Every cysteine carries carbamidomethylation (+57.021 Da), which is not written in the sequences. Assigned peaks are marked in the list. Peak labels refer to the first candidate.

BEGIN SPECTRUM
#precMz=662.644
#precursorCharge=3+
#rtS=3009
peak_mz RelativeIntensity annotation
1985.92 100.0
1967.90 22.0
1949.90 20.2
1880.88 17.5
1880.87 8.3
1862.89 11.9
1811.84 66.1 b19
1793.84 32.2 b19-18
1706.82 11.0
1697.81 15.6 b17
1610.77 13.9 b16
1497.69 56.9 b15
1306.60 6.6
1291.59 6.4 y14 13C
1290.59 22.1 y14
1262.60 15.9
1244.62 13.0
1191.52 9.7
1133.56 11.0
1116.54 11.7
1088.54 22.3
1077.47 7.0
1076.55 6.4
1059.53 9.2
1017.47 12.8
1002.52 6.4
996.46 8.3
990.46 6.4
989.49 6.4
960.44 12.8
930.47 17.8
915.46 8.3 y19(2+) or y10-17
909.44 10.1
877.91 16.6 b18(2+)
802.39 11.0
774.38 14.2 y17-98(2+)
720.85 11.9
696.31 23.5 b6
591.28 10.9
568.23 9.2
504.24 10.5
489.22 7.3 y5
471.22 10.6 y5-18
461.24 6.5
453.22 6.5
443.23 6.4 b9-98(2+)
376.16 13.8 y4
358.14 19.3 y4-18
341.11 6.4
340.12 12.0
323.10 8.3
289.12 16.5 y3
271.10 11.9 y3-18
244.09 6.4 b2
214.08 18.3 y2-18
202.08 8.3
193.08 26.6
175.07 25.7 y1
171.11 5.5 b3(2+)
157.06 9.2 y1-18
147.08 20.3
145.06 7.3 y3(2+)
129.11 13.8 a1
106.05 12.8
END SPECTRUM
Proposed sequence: RSPS[+79.9663]STSLSATSGPTISGGR, 45%; or RSPSS[+79.9663]TSLSATSGPTISGGR, 20%; or RSPSST[+79.9663]SLSATSGPTISGGR, 15%; or RSPSSTS[+79.9663]LSATSGPTISGGR, 10%
Precursor neutral mass: 1984.910 Da

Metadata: Sample species: Arabidopsis thaliana. The protease here was trypsin. What were the spectra measured on? TripleTOF 5600. Fragment m/z values are accurate only to about 0.5.